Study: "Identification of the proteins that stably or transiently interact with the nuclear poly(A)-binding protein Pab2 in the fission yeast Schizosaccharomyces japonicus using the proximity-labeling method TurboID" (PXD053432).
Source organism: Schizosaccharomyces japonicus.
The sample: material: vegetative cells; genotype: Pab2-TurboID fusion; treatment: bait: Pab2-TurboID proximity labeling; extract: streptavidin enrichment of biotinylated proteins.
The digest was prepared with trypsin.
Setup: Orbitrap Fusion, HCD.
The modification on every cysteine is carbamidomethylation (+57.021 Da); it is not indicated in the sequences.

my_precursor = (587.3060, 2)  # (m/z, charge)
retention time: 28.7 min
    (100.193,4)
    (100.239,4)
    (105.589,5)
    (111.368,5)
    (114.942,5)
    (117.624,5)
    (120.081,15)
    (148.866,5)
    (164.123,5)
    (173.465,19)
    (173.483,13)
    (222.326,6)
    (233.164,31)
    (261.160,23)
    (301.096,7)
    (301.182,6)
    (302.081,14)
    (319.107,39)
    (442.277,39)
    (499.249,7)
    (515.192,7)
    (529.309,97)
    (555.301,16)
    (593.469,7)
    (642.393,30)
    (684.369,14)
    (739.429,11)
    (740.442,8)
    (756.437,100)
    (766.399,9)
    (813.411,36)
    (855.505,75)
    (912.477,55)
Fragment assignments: 442.28 -> y4; 529.31 -> y5 +S; 642.39 -> y6 +I; 756.44 -> y7 +N; 855.51 -> y8 +V; 319.11 -> b3 +NGM[Oxidation]; 301.10 -> b3-H2O; 302.08 -> b3-NH3; 515.19 -> b5-NH3
Proposed peptide: NGM[Oxidation]VNISPIGR
Posterior probability: 99%
Mods: oxidation on M3; Calculated monoisotopic mass: 1172.5972 Da; Mass error: +0.2 ppm; Matched intensity: 57%; Organism: Schizosaccharomyces japonicus; Observed mass: 1172.597 Da; Residues whose order the peaks leave open: N1-M3, P8-R11